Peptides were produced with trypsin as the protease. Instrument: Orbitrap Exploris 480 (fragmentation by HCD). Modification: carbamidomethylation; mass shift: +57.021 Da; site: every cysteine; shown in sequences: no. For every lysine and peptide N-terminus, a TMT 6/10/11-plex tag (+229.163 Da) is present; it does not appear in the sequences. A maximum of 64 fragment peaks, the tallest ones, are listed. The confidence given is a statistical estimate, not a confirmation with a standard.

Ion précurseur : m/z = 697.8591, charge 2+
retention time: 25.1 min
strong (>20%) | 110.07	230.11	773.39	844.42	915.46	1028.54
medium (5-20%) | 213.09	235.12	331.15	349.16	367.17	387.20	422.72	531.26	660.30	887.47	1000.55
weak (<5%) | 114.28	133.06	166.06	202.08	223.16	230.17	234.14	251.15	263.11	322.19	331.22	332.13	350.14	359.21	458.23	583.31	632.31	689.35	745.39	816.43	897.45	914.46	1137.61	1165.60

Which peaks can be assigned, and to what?
110.07 (imm H), 133.06 (y1), 213.09 (y2-NH3), 223.16 (internal IH-CO), 230.11 (y2), 230.17 (cleaved tag), 235.12 (internal HP), 251.15 (internal IH), 322.19 (internal AIH), 331.22 (a1), 349.16 (y3-H2O), 350.14 (y3-NH3), 359.21 (b1), 367.17 (y3), 531.26 (b3), 583.31 (b9^2+), 632.31 (a4), 660.30 (b4), 689.35 (prec-NH3^2+), 745.39 (a5), 773.39 (b5), 816.43 (a6), 844.42 (b6), 887.47 (a7), 897.45 (b7-H2O), 915.46 (b7), 1000.55 (a8), 1028.54 (b8), 1137.61 (a9), 1165.60 (b9)

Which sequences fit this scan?
EGDELAAIHPN (confident)